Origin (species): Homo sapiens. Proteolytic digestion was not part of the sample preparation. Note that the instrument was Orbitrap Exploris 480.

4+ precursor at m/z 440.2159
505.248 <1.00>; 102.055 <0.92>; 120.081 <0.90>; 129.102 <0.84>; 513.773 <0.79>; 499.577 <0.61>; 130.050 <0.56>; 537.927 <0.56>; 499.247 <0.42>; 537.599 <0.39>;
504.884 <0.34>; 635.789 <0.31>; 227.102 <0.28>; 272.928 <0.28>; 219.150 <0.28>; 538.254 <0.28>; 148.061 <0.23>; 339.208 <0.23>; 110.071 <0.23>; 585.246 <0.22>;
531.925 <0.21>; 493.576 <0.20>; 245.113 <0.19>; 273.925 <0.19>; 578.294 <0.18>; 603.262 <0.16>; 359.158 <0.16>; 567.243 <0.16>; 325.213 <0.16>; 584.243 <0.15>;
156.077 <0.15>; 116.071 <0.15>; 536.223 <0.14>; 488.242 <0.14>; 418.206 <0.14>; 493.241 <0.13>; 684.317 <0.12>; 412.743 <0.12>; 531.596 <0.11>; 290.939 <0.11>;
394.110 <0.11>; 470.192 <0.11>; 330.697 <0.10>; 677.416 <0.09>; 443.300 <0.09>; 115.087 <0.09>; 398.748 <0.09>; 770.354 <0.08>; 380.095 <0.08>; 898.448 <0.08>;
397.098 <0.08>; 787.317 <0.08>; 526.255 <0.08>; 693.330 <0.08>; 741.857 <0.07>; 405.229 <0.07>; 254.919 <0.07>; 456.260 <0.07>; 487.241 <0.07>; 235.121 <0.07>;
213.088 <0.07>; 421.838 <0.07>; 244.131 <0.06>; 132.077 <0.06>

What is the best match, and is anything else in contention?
{"KKSVPHFSDEDKDPE": 0.99}

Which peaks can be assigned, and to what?
mz,ion
102.055,imm(E)
110.071,imm(H)
120.081,imm(F)
129.102,b2(2+)
130.050,y1-18
148.061,y1
213.088,int DP
227.102,y2-18
235.121,int PH
244.131,int DK
245.113,y2
330.697,b6-17(2+)
339.208,b6(2+)
359.158,int DKD
412.743,b7(2+)
443.300,b4
456.260,b8(2+)
505.248,b13(3+)
513.773,b9(2+)
537.599,b14(3+)
578.294,b10(2+)
584.243,int PHFSD
585.246,y5-18
603.262,y5
677.416,b6

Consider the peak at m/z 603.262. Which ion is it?
m/z 603.262 is y5: the last 5 residues (DKDPE), charge 1+.

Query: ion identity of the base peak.
The annotation at m/z 505.248 is b13(3+), which stands for the first 13 residues (KKSVPHFSDEDKD), charge 3+.

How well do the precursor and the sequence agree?
By calculation the m/z is 440.2140, which means an error of +4.4 ppm.